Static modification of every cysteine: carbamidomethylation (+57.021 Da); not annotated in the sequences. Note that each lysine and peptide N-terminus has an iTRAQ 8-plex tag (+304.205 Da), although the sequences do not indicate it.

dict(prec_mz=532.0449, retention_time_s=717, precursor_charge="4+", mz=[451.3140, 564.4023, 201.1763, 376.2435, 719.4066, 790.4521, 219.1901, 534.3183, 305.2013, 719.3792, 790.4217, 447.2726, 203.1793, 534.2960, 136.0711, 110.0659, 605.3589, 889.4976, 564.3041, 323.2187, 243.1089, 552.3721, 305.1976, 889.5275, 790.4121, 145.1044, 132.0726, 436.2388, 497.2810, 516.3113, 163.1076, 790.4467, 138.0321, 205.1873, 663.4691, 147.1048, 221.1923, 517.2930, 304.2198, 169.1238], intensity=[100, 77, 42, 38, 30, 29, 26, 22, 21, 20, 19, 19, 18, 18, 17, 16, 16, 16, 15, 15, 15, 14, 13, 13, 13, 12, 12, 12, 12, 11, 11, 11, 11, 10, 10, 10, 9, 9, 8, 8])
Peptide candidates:
1. AASANAVNQSDEVLK (99%)
PTMs: only the fixed ones; Theoretical neutral mass: 2124.1636 Da; Mass error: -6.2 ppm; Intensity explained: 45%; Bonds covered: 9 of 14; Measured neutral mass: 2124.150 Da; Order not shown by the fragments: A2-S3, N8-E12
Peak labels: 451.3140 = y1; 564.4023 = y2; 663.4691 = y3; 376.2435 = b1; 534.3183 = b3; 605.3589 = b4; 719.4066 = b5; 790.4467 = b6; 889.4976 = b7; 889.5275 = y5-H2O; 516.3113 = b3-H2O; 243.1089 = NQ internal

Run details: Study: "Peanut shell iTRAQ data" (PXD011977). Source organism: Arachis hypogaea. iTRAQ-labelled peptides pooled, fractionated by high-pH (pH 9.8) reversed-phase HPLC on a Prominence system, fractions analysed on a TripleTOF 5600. Conditions of this sample: run type: fraction series; material: shell; extract: high-pH reversed-phase peptide fraction; itraq channels: mixed treatment conditions. Proteolytic enzyme: trypsin. Measured on TripleTOF 5600.